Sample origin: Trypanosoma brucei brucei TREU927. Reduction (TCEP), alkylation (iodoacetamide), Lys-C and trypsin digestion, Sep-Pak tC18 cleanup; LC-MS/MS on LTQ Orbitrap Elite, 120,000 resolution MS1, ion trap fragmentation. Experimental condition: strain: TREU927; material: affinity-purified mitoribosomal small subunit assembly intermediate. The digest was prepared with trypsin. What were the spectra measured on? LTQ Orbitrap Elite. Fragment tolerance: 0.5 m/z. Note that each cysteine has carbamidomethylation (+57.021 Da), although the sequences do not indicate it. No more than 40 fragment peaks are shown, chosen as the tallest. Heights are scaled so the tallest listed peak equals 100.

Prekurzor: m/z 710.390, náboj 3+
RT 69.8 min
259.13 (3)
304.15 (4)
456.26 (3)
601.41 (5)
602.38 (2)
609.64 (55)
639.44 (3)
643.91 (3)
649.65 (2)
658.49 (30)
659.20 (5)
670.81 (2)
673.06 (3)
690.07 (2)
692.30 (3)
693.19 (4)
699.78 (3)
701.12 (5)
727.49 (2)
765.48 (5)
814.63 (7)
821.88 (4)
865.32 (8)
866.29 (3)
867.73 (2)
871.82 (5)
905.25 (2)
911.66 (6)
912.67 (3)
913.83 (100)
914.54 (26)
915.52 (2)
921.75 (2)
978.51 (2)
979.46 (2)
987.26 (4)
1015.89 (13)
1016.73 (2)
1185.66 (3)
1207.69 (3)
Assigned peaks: y6 at 727.49, y7 +S at 814.63, y8 +P at 911.66, y12++ at 701.12, y14++ +LQ at 821.88, y15++ +S at 865.32, y16++ +P at 913.83, y17++ +F at 987.26, y18++ +G at 1015.89, b3 +VGF at 304.15, b6 +PSL at 601.41, b12++ at 658.49, y16+++ or b11++ at 609.64, b6 13C at 602.38, y8 13C at 912.67
Putative peptide: VGFPSLQFGVWPSPDVLKR
Chance of being right: 0.99
Could also be: none
Chemical formula: C102H153N25O25; Bonds covered: 10 of 18; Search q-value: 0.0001; Species: Trypanosoma brucei; Neutral mass: 2128.148 Da; Residues whose order the peaks leave open: F8-W11, P14-R19